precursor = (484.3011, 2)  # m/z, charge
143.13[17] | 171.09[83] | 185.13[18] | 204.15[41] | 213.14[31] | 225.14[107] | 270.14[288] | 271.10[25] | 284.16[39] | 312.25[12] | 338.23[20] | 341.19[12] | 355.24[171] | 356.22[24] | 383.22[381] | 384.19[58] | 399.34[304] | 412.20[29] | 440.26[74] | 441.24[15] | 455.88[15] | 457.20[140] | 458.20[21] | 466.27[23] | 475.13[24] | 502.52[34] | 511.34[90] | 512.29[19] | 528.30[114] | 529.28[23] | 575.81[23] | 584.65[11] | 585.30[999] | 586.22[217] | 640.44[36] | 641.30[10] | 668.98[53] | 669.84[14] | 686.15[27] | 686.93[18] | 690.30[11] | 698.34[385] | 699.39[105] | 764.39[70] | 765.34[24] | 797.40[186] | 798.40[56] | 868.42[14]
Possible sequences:
* VAVLGAPGVGK (confident)
Modified residues: none
Elemental formula: C44H78N12O12
Theoretical neutral mass: 966.5862 Da
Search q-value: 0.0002
Order not fixed by the main ion series: V1-A2, P7-V9, G10-K11
Ion assignments:
143.13[17] ? | 171.09[83] b2 | 185.13[18] ? | 204.15[41] y2 | 213.14[31] ? | 225.14[107] ? | 270.14[288] b3 | 271.10[25] ? | 284.16[39] ? | 312.25[12] ? | 338.23[20] ? | 341.19[12] ? | 355.24[171] a4 | 356.22[24] ? | 383.22[381] b4 | 384.19[58] b4 iso1 | 399.34[304] y9²⁺ | 412.20[29] a5 | 440.26[74] ? | 441.24[15] ? | 455.88[15] ? | 457.20[140] y5 | 458.20[21] y5 iso1 | 466.27[23] ? | 475.13[24] ? | 502.52[34] ? | 511.34[90] b6 | 512.29[19] b6 iso1 | 528.30[114] y6 | 529.28[23] y6 iso1 | 575.81[23] ? | 584.65[11] ? | 585.30[999] y7 | 586.22[217] y7 iso1 | 640.44[36] ? | 641.30[10] ? | 668.98[53] ? | 669.84[14] ? | 686.15[27] ? | 686.93[18] ? | 690.30[11] ? | 698.34[385] y8 | 699.39[105] y8 iso1 | 764.39[70] b9 | 765.34[24] b9 iso1 | 797.40[186] y9 | 798.40[56] y9 iso1 | 868.42[14] ?

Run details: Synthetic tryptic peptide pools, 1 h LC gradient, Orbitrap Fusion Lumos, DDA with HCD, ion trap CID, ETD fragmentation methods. The sample: run type: standard; material: synthetic tryptic peptide pool. Fragmentation mode: CID. Fragment m/z values are accurate only to about 0.5. The sample consists of synthetic peptides.